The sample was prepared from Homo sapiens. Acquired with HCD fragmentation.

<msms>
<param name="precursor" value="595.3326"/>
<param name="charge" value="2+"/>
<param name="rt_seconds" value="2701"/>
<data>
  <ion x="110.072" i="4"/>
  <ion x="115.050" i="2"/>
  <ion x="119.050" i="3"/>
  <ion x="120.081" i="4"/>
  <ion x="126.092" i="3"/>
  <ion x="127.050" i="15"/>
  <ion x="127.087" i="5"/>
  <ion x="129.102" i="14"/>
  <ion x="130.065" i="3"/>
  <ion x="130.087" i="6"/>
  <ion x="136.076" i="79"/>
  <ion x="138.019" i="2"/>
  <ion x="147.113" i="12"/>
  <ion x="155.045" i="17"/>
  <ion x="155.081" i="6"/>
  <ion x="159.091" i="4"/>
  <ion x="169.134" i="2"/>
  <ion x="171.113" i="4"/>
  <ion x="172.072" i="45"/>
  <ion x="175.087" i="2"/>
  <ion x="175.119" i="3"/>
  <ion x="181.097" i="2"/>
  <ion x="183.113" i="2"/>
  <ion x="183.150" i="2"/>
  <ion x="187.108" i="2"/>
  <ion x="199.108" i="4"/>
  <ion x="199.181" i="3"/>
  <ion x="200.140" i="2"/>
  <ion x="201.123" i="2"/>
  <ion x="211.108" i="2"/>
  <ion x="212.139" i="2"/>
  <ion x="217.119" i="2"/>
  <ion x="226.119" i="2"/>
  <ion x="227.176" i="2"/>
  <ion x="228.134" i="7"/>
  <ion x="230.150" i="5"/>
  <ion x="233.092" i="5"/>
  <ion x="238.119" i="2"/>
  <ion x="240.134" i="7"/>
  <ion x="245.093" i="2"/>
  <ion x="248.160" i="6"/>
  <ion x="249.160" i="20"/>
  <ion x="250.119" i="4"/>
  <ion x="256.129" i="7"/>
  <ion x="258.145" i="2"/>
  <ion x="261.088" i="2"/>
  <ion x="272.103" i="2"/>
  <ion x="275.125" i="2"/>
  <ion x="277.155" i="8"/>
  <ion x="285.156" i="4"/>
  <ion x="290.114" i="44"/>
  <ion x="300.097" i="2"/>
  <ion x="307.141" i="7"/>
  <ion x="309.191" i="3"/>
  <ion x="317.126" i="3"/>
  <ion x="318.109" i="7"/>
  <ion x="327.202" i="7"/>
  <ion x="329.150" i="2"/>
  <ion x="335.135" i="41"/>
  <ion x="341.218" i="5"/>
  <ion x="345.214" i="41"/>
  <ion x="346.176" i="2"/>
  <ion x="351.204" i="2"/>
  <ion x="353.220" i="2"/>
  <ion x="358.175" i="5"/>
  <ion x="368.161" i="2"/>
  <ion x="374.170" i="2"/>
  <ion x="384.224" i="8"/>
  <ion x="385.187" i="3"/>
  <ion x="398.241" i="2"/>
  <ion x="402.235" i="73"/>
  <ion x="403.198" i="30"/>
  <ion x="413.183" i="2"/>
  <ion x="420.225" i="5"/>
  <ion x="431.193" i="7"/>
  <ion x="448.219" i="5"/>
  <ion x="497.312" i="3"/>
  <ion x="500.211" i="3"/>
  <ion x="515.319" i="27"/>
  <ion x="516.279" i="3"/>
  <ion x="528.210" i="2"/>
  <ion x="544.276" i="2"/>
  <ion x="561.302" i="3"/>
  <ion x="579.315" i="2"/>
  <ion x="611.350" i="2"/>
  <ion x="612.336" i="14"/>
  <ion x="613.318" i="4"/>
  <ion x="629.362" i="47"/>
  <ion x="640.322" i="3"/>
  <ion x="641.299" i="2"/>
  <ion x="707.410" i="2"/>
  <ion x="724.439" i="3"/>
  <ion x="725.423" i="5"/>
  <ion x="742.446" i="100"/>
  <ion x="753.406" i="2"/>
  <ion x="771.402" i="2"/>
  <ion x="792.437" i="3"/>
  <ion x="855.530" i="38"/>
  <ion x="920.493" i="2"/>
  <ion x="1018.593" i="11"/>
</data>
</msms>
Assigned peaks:
- 147.11: y1 +K
- 248.16: y2 +T
- 345.21: y3 +P
- 402.24: y4 +G
- 515.32: y5 +I
- 629.36: y6 +N
- 742.45: y7 +L
- 855.53: y8 +L
- 1018.59: y9 +Y
- 172.07: b2 +GN
- 335.14: b3 +Y
- 448.22: b4 +L
- 561.30: b5 +L
- 129.10: y1-H2O
- 130.09: y1-NH3
- 230.15: y2-H2O
- 327.20: y3-H2O
- 384.22: y4-H2O
- 497.31: y5-H2O
- 249.16: y5-H2O²⁺
- 611.35: y6-H2O
- 612.34: y6-NH3
- 724.44: y7-H2O
- 725.42: y7-NH3
- 155.05: b2-NH3
- 317.13: b3-H2O
- 318.11: b3-NH3
- 431.19: b4-NH3
- 544.28: b5-NH3
- 771.40: b7-NH3
- 307.14: a3
- 420.23: a4
- 127.09: int GP-CO
- 155.08: int GP
- 171.11: int IG
- 181.10: int PT-H2O
- 199.11: int PT
- 199.18: int LL-CO
- 200.14: int LN-CO
- 227.18: int LL
- 228.13: int LN
- 238.12: int GPT-H2O
- 256.13: int GPT
- 277.16: int YL
- 285.16: int NIG
- 341.22: int LLN
- 398.24: int LNIG
- 136.08: immonium Y
Top candidate: GNYLLNIGPTK (confident)
Modifications: none | Elemental formula: C54H88N14O16 | Theoretical neutral mass: 1188.6503 Da | Precursor error: +0.3 ppm | Protein: Tissue alpha-L-fucosidase (FUCA1, P04066) | Location: 333-343 | Organism: Homo sapiens